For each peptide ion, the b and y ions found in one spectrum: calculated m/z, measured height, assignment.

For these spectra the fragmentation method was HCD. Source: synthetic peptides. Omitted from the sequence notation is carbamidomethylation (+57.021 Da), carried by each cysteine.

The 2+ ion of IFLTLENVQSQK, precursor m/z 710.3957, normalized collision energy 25
147.113 -> I=60 "y1"
261.160 -> I=999 "b2"
275.171 -> I=30 "y2"
362.203 -> I=310 "y3"
374.244 -> I=220 "b3"
473.254 -> I=30 "y8++"
475.292 -> I=200 "b4"
490.262 -> I=180 "y4"
523.777 -> I=40 "y9++"
580.320 -> I=200 "y10++"
588.376 -> I=70 "b5"
589.330 -> I=80 "y5"
653.854 -> I=80 "y11++"
703.373 -> I=270 "y6"
717.418 -> I=30 "b6"
831.461 -> I=20 "b7"
832.416 -> I=549 "y7"
930.529 -> I=50 "b8"
945.500 -> I=400 "y8"
1046.548 -> I=649 "y9"
1058.588 -> I=30 "b9"
1159.632 -> I=519 "y10"
1306.700 -> I=50 "y11"

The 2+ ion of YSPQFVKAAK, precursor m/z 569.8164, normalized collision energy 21
147.113 -> I=20 "y1"
251.103 -> I=110 "b2"
289.187 -> I=20 "y3"
417.282 -> I=20 "y4"
444.769 -> I=999 "y8++"
488.285 -> I=80 "y9++"
663.419 -> I=30 "y6"
722.351 -> I=20 "b6"
791.477 -> I=10 "y7"
888.530 -> I=150 "y8"
992.520 -> I=20 "b9"

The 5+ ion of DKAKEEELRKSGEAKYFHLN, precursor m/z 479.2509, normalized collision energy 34
133.061 -> I=999 "y1"
244.129 -> I=140 "b2"
246.145 -> I=190 "y2"
286.656 -> I=30 "b5++"
315.166 -> I=110 "b3"
347.171 -> I=80 "y5++"
351.177 -> I=20 "b6++"
367.196 -> I=10 "b9+++"
383.204 -> I=180 "y3"
411.219 -> I=40 "y6++"
443.261 -> I=40 "b4"
446.737 -> I=90 "y7++"
457.912 -> I=20 "b12+++"
472.240 -> I=70 "b8++"
500.927 -> I=100 "b13+++"
521.619 -> I=60 "y13+++"
524.606 -> I=60 "b14+++"
530.272 -> I=180 "y4"
550.291 -> I=30 "b9++"
564.634 -> I=50 "y14+++"
567.304 -> I=70 "b15+++"
572.304 -> I=30 "b5"
607.648 -> I=70 "y15+++"
614.338 -> I=20 "b10++"
647.333 -> I=60 "y11++"
650.662 -> I=70 "y16+++"
693.336 -> I=170 "y5"
716.367 -> I=90 "b18+++"
717.039 -> I=60 "y18+++"
750.886 -> I=40 "b13++"
786.405 -> I=40 "b14++"
830.389 -> I=20 "b7"

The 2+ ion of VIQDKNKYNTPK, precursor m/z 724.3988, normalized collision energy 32
147.113 -> I=119 "y1"
213.160 -> I=220 "b2"
244.166 -> I=999 "y2"
341.218 -> I=119 "b3"
345.213 -> I=135 "y3"
459.256 -> I=119 "y4"
618.323 -> I=254 "y10++"
622.320 -> I=152 "y5"
674.865 -> I=322 "y11++"
750.414 -> I=169 "y6"
864.457 -> I=220 "y7"
992.552 -> I=271 "y8"
1107.579 -> I=169 "y9"
1235.638 -> I=322 "y10"

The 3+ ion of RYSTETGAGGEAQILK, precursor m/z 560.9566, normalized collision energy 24
147.113 -> I=150 "y1"
260.197 -> I=120 "y2"
319.151 -> I=10 "b5++"
351.213 -> I=20 "y6++"
369.674 -> I=60 "b6++"
373.281 -> I=70 "y3"
379.724 -> I=50 "y7++"
398.185 -> I=140 "b7++"
407.204 -> I=20 "b3"
408.235 -> I=180 "y8++"
433.704 -> I=240 "b8++"
443.753 -> I=120 "y9++"
462.215 -> I=130 "b9++"
472.264 -> I=80 "y10++"
490.725 -> I=60 "b10++"
501.340 -> I=80 "y4"
508.251 -> I=60 "b4"
522.788 -> I=120 "y11++"
572.377 -> I=310 "y5"
590.765 -> I=30 "b12++"
637.294 -> I=330 "b5"
654.794 -> I=60 "b13++"
701.419 -> I=140 "y6"
711.336 -> I=70 "b14++"
738.342 -> I=180 "b6"
758.441 -> I=400 "y7"
767.878 -> I=20 "b15++"
795.363 -> I=629 "b7"
815.462 -> I=999 "y8"
866.400 -> I=250 "b8"
886.499 -> I=120 "y9"
923.422 -> I=60 "b9"
943.521 -> I=140 "y10"
980.443 -> I=40 "b10"
1044.568 -> I=30 "y11"
1109.486 -> I=10 "b11"
1308.582 -> I=10 "b13"